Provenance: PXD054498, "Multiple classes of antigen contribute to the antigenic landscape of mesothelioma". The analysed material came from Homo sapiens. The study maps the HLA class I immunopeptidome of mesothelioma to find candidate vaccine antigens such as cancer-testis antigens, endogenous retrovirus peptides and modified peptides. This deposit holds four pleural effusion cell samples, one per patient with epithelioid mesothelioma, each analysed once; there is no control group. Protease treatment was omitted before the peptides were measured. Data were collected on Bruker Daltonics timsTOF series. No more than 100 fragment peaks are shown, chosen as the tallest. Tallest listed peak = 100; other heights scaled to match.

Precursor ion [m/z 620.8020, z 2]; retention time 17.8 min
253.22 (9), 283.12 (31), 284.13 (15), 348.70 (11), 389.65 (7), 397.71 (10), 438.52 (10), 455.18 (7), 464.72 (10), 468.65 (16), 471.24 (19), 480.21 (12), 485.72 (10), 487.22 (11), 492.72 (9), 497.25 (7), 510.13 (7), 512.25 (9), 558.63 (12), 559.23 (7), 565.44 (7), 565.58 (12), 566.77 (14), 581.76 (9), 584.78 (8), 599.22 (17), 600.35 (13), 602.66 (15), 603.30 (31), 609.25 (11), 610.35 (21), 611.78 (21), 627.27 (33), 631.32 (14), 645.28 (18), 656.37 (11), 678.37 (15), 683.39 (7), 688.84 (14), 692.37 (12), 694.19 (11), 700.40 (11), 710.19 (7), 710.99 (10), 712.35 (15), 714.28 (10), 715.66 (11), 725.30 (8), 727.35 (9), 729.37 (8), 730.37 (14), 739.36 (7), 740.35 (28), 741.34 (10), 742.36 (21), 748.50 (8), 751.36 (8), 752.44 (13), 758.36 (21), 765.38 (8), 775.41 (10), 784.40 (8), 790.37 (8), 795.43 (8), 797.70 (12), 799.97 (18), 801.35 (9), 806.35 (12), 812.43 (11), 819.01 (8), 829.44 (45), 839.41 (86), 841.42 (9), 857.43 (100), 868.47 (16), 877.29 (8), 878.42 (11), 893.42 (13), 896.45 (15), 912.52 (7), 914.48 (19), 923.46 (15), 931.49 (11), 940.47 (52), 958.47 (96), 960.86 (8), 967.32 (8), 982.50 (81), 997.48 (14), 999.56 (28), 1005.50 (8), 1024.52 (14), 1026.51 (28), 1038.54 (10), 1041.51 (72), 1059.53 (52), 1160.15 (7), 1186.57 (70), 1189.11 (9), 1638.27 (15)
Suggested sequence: EETERIVTTY, very strong
Modifications: none
Elemental formula: C53H85N13O21
Calculated monoisotopic mass: 1239.5983 Da
Mass error: -7.1 ppm
Share of listed intensity explained: 44%
Bond coverage: 7 of 9
Protein: Dynamin-2 (DNM2, P50570)
Residues: 454-463
Precursor neutral mass: 1239.589 Da
Fragment ions: y2 (283.12) | y6 (752.44) | y8 (982.50) | b5 (645.28) | b6 (758.36) | b7 (857.43) | b8 (958.47) | b9 (1059.53) | b5-H2O (627.27) | b6-H2O (740.35) | b6-NH3 (741.34) | b7-H2O (839.41) | b8-H2O (940.47) | b8-NH3++ (471.24) | b9-H2O (1041.51) | a6 (730.37) | a7 (829.44) | prec-H2O++ (611.78)